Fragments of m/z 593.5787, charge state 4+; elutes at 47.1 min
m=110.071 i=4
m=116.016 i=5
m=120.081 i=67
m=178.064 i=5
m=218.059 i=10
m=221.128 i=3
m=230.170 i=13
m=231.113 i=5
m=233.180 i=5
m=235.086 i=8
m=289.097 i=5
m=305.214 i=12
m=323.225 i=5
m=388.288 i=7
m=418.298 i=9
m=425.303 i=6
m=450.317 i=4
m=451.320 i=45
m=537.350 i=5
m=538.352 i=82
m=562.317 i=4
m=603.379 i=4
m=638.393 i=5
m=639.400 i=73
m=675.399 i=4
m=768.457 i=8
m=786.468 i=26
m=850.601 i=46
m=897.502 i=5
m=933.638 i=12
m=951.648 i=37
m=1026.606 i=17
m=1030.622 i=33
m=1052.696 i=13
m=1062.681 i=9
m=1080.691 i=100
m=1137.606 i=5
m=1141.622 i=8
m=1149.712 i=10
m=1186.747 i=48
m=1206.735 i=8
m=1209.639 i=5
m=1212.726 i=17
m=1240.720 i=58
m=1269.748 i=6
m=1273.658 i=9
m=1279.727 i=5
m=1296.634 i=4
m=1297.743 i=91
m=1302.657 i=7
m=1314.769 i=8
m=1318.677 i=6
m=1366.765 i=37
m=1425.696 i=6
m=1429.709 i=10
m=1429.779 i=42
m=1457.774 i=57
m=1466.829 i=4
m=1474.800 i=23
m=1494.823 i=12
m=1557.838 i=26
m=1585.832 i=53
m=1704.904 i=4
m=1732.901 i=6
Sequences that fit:
1. (tmtpro)-LK(tmtpro)TEC(cam)GC(cam)QFTSK(tmtpro) [99%]
Mods: a TMTpro tag on the N-terminus, a TMTpro tag on K2, carbamidomethylation on C5, carbamidomethylation on C7 and a TMTpro tag on K12
Chemical formula: C84[13C]21H174N20[15N]6O30S2
Matched intensity: 73%
Backbone bonds with an ion: 11 of 11
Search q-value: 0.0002
Source protein: Cullin-3 (Cul3, B5DF89)
Location: 458-469
Marked peaks: 1080.691 is b4 | 1297.743 is b6 | 538.352 is y2 | 639.400 is y3 | 120.081 is immonium F | 1240.720 is b5 | 1457.774 is b7 | 1585.832 is b8 | 850.601 is b2 | 451.320 is y1 | 1429.779 is a7 | 951.648 is b3 | 786.468 is y4 | 1557.838 is a8 | 1212.726 is a5 | 1052.696 is a4 | 305.214 is whole tag | 933.638 is b3-H2O | 218.059 is internal C(cam)G | 418.298 is b1 | 1062.681 is b4-H2O | 768.457 is y4-H2O | 1269.748 is a6 | 1732.901 is b9 | 289.097 is internal C(cam)Q | 1279.727 is b6-H2O | 897.502 is y5-NH3 | 1704.904 is a9

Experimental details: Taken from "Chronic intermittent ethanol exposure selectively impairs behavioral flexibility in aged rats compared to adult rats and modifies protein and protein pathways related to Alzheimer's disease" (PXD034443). This sample is of Rattus norvegicus origin. The proteins underwent trypsin digestion. The measurements were made on Q Exactive HF.